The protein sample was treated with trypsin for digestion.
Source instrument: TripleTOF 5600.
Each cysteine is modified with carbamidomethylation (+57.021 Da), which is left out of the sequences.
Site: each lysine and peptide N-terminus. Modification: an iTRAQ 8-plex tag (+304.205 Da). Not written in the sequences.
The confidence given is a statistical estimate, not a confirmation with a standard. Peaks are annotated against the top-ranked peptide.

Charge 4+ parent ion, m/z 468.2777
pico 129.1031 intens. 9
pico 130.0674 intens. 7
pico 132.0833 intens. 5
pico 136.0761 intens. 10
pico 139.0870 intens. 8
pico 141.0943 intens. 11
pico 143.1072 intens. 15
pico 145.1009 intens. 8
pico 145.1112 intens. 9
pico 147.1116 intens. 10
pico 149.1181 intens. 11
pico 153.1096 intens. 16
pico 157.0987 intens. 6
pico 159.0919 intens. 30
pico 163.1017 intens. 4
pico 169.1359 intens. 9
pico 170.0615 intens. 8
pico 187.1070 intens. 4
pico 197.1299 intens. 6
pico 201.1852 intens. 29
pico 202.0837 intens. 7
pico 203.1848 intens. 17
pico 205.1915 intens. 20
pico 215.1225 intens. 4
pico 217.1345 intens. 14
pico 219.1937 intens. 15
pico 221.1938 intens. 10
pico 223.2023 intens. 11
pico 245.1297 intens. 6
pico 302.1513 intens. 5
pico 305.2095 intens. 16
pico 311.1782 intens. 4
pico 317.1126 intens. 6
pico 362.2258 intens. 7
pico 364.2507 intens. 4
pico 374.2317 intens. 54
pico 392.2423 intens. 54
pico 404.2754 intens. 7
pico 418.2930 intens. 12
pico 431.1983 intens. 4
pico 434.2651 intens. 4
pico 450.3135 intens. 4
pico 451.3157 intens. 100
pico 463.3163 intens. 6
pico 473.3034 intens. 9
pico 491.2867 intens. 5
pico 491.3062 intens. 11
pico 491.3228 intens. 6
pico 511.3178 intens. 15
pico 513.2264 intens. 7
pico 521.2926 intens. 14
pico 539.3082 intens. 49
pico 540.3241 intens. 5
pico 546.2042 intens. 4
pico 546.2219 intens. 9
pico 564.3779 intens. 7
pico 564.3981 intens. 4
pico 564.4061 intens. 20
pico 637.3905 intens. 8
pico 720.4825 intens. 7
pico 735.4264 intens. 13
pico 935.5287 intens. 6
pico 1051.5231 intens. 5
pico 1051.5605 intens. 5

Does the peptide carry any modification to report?
Nope.

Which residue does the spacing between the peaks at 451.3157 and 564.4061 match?
Observed difference: 113.0904. Matching residue: leucine or isoleucine (L/I). Residue mass: 113.0841.

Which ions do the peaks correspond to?
intact tag = 305.21 | a1 = 364.25 | b1 = 392.24 | y1 = 451.32 | y7^2+ = 511.32 | PVNSD internal = 513.23 | b2-H2O = 521.29 | b2 = 539.31 | y2 = 564.41 | y4 = 720.48 | b4 = 735.43 | b7 = 1051.52

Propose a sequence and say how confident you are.
SFPVNSDVGVLK
Confidence: high, 90%

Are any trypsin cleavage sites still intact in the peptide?
No site was missed.

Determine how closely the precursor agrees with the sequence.
The expected m/z is 468.2778, making the error -0.2 ppm.

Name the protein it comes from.
Coatomer subunit delta (ARCN1, A0ABI8ACA0), residues 329 to 340.

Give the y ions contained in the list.
y1, y2, y4 and y7.